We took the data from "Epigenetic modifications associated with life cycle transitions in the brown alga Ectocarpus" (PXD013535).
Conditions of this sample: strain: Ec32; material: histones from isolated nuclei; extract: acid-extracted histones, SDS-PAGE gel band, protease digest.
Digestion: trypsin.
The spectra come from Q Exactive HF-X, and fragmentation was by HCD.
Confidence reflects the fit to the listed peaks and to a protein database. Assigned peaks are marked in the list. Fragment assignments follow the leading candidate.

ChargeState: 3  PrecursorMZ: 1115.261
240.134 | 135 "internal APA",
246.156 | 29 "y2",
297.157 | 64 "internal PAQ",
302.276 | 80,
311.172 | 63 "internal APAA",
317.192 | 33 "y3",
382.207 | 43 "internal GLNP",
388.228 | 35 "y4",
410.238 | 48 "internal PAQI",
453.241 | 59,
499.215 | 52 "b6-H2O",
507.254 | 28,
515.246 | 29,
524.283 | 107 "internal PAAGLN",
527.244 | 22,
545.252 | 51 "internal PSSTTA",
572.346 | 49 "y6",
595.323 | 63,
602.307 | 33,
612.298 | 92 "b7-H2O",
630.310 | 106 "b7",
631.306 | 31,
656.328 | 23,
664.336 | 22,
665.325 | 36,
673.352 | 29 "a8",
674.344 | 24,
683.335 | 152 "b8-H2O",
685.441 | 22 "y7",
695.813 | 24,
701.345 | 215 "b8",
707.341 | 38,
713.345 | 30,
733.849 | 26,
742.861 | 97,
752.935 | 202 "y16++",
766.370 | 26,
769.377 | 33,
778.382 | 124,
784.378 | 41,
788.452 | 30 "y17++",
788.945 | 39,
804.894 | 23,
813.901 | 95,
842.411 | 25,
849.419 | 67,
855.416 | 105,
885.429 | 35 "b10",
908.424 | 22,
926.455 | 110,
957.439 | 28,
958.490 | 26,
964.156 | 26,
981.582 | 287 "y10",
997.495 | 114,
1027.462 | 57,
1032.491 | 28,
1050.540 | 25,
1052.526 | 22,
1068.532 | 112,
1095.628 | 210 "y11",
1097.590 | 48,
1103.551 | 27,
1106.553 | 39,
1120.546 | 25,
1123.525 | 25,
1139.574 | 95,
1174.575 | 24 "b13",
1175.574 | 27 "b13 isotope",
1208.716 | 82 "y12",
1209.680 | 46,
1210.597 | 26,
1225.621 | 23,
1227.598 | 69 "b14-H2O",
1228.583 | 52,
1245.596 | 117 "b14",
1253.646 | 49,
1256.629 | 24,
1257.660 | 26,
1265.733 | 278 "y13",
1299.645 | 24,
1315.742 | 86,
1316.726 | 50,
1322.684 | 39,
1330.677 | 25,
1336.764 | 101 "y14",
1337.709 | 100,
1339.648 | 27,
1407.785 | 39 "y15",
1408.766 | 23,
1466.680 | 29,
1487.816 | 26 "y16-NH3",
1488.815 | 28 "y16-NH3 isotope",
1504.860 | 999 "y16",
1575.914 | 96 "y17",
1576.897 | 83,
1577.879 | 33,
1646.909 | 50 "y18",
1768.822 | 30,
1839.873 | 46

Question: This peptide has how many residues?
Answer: 38 residues long.

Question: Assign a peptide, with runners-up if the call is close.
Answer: SVTDGGLAPSSTTAPAAAAAAAPAAGLNPAQIALAAAR (0.99)

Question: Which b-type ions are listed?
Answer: b7, b8, b10, b13 and b14.

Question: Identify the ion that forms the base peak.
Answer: The ion y16 gives the peak at m/z 1504.860; it corresponds to the last 16 residues (PAAGLNPAQIALAAAR), charge 1+.